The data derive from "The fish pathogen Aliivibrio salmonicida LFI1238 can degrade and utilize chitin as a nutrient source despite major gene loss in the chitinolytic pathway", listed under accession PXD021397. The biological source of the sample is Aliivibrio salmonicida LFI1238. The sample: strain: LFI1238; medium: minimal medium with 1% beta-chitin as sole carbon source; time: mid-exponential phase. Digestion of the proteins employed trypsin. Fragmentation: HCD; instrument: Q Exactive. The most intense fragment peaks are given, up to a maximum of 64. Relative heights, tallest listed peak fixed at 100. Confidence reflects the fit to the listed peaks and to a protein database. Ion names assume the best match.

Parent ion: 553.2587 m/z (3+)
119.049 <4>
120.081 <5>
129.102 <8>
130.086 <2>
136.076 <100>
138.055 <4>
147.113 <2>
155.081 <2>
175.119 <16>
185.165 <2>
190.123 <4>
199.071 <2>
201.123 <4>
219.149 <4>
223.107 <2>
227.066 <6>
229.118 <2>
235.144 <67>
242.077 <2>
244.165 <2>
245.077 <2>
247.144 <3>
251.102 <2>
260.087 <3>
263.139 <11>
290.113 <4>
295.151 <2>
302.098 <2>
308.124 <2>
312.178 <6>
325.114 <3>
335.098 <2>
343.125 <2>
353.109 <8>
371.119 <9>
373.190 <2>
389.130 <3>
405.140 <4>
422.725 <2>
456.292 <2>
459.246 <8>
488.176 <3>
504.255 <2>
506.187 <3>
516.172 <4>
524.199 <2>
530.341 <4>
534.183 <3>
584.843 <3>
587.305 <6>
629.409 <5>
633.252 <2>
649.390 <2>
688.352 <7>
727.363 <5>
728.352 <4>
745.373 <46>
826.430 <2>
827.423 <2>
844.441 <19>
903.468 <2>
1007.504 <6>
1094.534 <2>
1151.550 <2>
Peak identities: 175.119 (y1 +R); 312.178 (y2 +H); 459.246 (y3 +F); 587.305 (y4 +Q); 688.352 (y5 +T); 745.373 (y6 +G); 373.190 (y6^2); 844.441 (y7 +V); 422.725 (y7^2); 1007.504 (y8 +Y); 504.255 (y8^2); 1094.534 (y9 +S); 1151.550 (y10 +G); 263.139 (b2 +YV); 295.151 (y2-17); 727.363 (y6-18); 728.352 (y6-17); 826.430 (y7-18); 633.252 (b6-18); 235.144 (a2); 201.123 (int. VE-28); 223.107 (int. SY-28); 227.066 (int. ED-18); 229.118 (int. VE); 242.077 (int. DGS-18); 245.077 (int. ED); 251.102 (int. SY); 260.087 (int. DGS); 290.113 (int. GSY-18); 302.098 (int. EDG); 308.124 (int. GSY); 389.130 (int. EDGS); 120.081 (imm(F)); 136.076 (imm(Y))
Proposed peptide: YVEDGSYVGTQFHR
Certainty: very strong, 99%
Molecular formula: C74H104N20O24
Theoretical neutral mass: 1656.7532 Da
Error: +0.6 ppm
Backbone bonds with an ion: 11 of 13
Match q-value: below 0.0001
Species: Aliivibrio salmonicida